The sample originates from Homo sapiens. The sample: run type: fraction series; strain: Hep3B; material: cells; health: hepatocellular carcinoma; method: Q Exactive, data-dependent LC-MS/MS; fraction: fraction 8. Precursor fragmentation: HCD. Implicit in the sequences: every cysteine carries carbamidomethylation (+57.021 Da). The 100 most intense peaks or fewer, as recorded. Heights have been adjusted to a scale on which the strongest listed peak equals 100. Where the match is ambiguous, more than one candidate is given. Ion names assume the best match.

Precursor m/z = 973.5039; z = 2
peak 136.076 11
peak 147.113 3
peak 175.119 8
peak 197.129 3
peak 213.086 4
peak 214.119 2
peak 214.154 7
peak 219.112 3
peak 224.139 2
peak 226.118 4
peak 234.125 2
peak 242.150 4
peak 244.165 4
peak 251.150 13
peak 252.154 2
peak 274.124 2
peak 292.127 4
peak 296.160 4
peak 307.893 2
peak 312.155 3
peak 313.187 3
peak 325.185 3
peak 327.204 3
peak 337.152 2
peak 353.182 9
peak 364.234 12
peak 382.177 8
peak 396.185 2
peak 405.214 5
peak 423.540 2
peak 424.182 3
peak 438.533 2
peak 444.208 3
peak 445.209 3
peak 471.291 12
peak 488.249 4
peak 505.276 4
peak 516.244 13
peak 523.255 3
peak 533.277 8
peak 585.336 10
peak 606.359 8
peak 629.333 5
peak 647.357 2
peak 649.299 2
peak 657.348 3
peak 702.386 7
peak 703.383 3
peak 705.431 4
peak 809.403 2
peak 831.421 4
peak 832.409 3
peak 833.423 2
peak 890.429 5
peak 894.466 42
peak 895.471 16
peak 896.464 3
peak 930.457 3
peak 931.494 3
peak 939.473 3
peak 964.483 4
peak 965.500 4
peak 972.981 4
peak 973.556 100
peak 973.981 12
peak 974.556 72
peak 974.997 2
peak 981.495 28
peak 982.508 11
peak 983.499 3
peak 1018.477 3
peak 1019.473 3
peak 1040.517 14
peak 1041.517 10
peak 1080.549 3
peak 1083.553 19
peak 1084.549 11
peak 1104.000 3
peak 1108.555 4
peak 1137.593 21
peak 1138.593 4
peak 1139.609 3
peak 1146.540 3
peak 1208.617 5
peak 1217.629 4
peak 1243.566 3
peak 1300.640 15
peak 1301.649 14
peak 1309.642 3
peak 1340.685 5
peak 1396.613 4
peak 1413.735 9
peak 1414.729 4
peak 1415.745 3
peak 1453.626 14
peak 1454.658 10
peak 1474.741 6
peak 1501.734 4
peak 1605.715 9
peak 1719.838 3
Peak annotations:
m/z 147.113: y1
m/z 471.291: y4
m/z 585.336: y5
m/z 894.466: y8
m/z 981.495: y9
m/z 1080.549: y10
m/z 1137.593: y11
m/z 1300.640: y12
m/z 1413.735: y13
m/z 242.150: b2
m/z 313.187: b3
m/z 533.277: b5
m/z 965.500: b9
m/z 224.139: b2-H2O
m/z 296.160: b3-NH3
m/z 353.182: b4-NH3
m/z 516.244: b5-NH3
m/z 629.333: b6-NH3
m/z 214.154: a2
m/z 505.276: a5
m/z 964.483: precursor-H2O^2
m/z 213.086: internal PD
m/z 226.118: internal PQ
m/z 292.127: internal AGY
m/z 325.185: internal PQV
m/z 405.214: internal IAGY
m/z 424.182: internal PPDN
m/z 136.076: immonium Y
m/z 895.471: y8 isotope
m/z 1138.593: y11 isotope
m/z 1301.649: y12 isotope
m/z 1414.729: y13 isotope
m/z 1415.745: y13 2nd isotope
Plausible peptides:
- QIAGYLYGVSPPDNPQVK (99%)
Monoisotopic mass: 1944.9945 Da
Mass error: -0.7 ppm
Share of listed intensity explained: 37%
Protein match: Pre-mRNA-processing-splicing factor 8 (PRPF8, Q6P2Q9)
Position in protein: 2123-2140